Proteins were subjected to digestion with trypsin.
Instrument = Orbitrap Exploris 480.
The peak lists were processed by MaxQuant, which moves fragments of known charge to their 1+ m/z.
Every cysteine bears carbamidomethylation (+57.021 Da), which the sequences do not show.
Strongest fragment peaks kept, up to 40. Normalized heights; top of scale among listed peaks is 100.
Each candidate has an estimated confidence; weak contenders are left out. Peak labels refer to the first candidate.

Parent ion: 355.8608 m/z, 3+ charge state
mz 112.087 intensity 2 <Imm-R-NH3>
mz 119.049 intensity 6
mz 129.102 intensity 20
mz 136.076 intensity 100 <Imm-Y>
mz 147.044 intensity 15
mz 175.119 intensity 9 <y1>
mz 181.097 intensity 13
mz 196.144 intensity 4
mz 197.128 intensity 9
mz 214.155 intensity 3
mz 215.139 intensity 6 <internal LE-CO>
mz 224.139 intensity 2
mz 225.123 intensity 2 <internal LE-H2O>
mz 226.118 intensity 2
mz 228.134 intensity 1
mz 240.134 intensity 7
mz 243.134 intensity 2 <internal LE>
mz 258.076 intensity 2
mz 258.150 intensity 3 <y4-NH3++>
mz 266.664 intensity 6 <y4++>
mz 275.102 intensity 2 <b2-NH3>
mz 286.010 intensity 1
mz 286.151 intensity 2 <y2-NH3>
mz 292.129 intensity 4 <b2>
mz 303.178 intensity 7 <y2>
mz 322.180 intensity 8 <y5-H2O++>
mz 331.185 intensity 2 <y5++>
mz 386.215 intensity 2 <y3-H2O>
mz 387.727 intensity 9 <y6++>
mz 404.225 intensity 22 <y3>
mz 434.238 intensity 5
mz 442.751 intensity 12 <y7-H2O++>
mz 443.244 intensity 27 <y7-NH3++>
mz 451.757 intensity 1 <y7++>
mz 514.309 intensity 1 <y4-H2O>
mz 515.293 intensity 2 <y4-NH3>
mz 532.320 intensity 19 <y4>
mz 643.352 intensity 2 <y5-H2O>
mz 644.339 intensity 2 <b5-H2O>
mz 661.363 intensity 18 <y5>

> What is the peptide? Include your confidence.
YQLEKTQR
ID confidence: high

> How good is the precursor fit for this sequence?
The calculated m/z is 355.8611, so the error is -0.8 ppm.

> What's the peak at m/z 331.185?
mz=331.185; ion=y5++; description=the last 5 residues (EKTQR), charge 2+